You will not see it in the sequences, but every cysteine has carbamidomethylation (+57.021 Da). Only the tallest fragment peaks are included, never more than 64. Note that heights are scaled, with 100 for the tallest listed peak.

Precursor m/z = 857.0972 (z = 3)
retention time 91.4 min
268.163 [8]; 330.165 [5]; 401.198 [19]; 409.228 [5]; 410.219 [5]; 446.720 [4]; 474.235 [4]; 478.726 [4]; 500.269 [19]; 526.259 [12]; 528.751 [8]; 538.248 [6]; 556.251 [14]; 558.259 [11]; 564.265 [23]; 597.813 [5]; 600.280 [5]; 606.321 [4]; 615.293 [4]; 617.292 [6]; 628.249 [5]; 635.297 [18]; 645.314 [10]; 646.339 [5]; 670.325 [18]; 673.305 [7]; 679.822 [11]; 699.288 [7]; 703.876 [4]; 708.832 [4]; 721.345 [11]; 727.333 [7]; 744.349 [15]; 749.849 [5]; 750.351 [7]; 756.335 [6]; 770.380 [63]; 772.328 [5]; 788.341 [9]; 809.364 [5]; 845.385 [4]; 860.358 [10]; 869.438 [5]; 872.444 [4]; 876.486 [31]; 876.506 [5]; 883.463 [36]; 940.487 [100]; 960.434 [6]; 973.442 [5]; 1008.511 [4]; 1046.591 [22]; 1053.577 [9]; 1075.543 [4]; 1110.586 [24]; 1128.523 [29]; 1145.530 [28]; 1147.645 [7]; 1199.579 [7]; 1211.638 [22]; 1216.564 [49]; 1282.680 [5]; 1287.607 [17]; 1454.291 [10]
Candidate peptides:
1) ATLDVDETGATAAAATGIGITLM(ox)SFR (prob. 99%)
PTMs: oxidation on M23; Elemental formula: C109H181N29O40S; Cleavages seen: 16 of 25; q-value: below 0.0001; Order taken from the database: A1-D4, G9-A10, T11-A12, T21-L22, M23-R26
Assigned peaks: [(556.251, "y4"), (770.380, "y6"), (883.463, "y7"), (940.487, "y8"), (1053.577, "y9"), (1110.586, "y10"), (1211.638, "y11"), (606.321, "y11(2+)"), (1282.680, "y12"), (401.198, "b4"), (500.269, "b5"), (615.293, "b6"), (744.349, "b7"), (845.385, "b8"), (973.442, "b10"), (1145.530, "b12"), (1216.564, "b13"), (1287.607, "b14"), (538.248, "y4-H2O"), (876.486, "y8-CH4SO"), (1046.591, "y10-CH4SO"), (1147.645, "y11-CH4SO"), (597.813, "y11-NH3(2+)"), (703.876, "y14-H2O(2+)"), (268.163, "b3-H2O"), (330.165, "internal-TLD")]

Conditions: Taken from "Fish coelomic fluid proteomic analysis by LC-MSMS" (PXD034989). Proteolysis: trypsin. Spectrometer: timsTOF Pro.